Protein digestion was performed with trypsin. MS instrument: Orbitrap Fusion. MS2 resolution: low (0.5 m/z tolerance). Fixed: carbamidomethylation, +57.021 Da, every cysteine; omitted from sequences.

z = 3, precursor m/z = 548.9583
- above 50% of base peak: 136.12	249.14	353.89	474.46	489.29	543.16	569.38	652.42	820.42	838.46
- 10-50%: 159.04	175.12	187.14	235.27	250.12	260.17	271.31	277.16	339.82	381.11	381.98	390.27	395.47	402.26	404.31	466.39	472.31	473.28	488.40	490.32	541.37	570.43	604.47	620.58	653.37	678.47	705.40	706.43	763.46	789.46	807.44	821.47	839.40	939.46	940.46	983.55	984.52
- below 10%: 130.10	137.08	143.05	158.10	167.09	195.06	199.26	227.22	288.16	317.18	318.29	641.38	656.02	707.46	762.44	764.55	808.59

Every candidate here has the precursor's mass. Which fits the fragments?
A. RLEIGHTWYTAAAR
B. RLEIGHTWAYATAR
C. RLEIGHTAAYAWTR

RLEIGHTWYTAAAR (A). Series b and y, matched ions: 13 for A, 9 for B and 8 for C.

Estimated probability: 0.99
Matched peaks:
  136.12 immonium Y
  158.10 y(1)-NH3+
  159.04 immonium W
  175.12 y(1)+
  195.06 y(4)++
  317.18 y(3)+
  353.89 b(6)++
  404.31 b(7)++
  472.31 y(5)-NH3+
  488.40 b(8)-H2O++
  489.29 y(5)+
  490.32 y(5)+ isotope
  541.37 a(5)+
  543.16 precursor-H2O+++
  569.38 b(5)+
  570.43 b(5)+ isotope
  620.58 b(10)-H2O++
  652.42 y(6)+
  653.37 y(6)+ isotope
  656.02 b(11)-H2O++
  678.47 a(6)+
  789.46 b(7)-H2O+
  807.44 b(7)+
  808.59 b(7)+ isotope
  838.46 y(7)+
  839.40 y(7)+ isotope
  939.46 y(8)+
  940.46 y(8)+ isotope